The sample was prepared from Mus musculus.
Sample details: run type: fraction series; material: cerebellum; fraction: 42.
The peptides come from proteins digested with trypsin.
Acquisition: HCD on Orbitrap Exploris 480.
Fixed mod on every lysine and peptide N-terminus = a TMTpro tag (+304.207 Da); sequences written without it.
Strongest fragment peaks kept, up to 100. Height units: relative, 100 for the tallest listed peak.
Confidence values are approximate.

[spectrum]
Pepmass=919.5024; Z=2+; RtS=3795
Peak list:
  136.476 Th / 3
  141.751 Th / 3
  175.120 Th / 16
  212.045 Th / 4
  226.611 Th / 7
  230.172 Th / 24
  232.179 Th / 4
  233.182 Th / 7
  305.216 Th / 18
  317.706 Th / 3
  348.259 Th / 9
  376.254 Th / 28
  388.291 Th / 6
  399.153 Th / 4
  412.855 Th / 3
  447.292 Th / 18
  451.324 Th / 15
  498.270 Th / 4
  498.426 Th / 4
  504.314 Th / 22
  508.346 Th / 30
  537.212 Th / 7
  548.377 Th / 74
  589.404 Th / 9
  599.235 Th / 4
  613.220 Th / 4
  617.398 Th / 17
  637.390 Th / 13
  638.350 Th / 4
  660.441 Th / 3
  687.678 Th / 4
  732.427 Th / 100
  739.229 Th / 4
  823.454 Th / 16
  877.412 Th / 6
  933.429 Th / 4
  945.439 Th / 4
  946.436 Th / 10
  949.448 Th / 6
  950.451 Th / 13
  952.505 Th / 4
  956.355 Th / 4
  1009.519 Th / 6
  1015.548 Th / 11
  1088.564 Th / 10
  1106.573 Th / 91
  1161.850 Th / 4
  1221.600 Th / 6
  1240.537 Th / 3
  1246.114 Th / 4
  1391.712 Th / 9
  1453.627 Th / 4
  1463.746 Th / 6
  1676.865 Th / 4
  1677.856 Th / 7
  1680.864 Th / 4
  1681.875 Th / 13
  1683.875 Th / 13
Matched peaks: 451.324 is y1, 508.346 is y2, 637.390 is y3, 823.454 is y5, 952.505 is y6, 1009.519 is y7, 1106.573 is y8, 1221.600 is y9, 1391.712 is y11, 376.254 is b1, 447.292 is b2, 504.314 is b3, 617.398 is b4, 732.427 is b5, 1015.548 is b8, 1088.564 is y8-H2O, 348.259 is a1, 589.404 is a4, 399.153 is internal DPGE, 599.235 is internal PGEGEE, 305.216 is tag ion
Leading candidate: AAGLDPGEGEEGK
Estimated confidence: 99%
Calculated monoisotopic mass: 1836.9715 Da
Error: +10.2 ppm
Intensity explained: 60%
Backbone bonds with an ion: 11 of 12
Protein: WD repeat-containing protein 81 (Wdr81, Q5ND34)
Position in protein: 702-714
Measured neutral mass: 1836.990 Da
Order not fixed by the main ion series: G9-E10